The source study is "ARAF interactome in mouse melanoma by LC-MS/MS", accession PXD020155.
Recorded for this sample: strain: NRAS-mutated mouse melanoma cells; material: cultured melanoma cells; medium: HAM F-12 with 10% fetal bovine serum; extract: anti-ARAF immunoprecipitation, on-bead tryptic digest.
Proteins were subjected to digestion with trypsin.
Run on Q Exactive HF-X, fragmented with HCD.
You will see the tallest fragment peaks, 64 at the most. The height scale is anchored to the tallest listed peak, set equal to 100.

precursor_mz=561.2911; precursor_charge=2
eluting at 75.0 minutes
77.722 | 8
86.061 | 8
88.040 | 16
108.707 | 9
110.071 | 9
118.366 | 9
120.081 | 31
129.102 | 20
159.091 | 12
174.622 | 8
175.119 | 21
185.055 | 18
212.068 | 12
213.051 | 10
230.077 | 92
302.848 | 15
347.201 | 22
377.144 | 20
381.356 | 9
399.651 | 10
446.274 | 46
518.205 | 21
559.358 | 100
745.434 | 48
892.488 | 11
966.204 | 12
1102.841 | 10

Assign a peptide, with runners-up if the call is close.
DNFWLVTAR [high, 99%]

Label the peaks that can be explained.
ion	m/z
y5	559.358
b2	230.077
y6	745.434
y4	446.274
F immonium	120.081
y3	347.201
y1	175.119
b3	377.144
a1	88.040
W immonium	159.091
b2-H2O	212.068
y7	892.488
b2-NH3	213.051

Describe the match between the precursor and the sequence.
m/z calculated: 561.2905. Resulting error: +1.0 ppm.